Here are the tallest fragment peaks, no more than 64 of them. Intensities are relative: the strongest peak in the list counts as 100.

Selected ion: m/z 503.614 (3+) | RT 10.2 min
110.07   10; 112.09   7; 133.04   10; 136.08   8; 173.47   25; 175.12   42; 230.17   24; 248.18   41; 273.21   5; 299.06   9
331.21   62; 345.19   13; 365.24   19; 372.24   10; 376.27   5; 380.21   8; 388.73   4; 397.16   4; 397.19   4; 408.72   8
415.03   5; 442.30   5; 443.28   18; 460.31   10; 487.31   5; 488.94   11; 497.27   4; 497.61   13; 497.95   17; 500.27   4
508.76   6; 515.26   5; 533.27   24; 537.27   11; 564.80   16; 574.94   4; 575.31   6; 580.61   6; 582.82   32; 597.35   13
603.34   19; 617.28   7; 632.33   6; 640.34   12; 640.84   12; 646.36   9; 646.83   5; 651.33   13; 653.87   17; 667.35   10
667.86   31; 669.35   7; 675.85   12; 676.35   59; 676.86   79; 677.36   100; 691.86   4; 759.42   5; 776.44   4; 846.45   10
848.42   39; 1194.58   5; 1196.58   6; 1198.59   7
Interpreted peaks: 175.12 [y_1 +R], 331.21 [y_3²⁺ +K(tmt)E], 776.44 [y_4 +D], 388.73 [y_4²⁺], 582.82 [y_8²⁺], 345.19 [b_1 +(tmt)-D], 533.27 [b_3 +TS], 646.36 [b_4 +L], 848.42 [b_6 +SD], 603.34 [b_7²⁺ +K(tmt)], 667.86 [b_8²⁺ +E], 759.42 [y_4-NH3], 380.21 [y_4-NH3²⁺], 846.45 [y_5-NH3], 515.26 [b_3-H2O], 497.61 [precursor-H2O³⁺], 112.09 [Imm-R-NH3], 230.17 [cleaved tag], 497.95 [precursor-H2O³⁺ M+1]
Match: (tmt)-DTSLSDK(tmt)ER
Probability correct: 0.99
Alternatives: none
PTMs: a TMT 6/10/11-plex tag on the N-terminus and a TMT 6/10/11-plex tag on K7 | Calculated monoisotopic mass: 1507.8248 Da | Taxon: Chaetomium thermophilum | Order not shown by the fragments: T2-S3

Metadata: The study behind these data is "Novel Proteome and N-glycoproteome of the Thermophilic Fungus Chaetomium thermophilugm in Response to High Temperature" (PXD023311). The material is from Thermochaetoides thermophila. Experimental condition: strain: CGMCC 3.17990; material: mycelium; medium: CCM medium; time: 3 days growth; temperature: 30, 50 and 55 °C mixed in one TMT set; fraction: 7. Proteins were subjected to digestion with trypsin. MS instrument: Q Exactive Plus | fragmentation: HCD.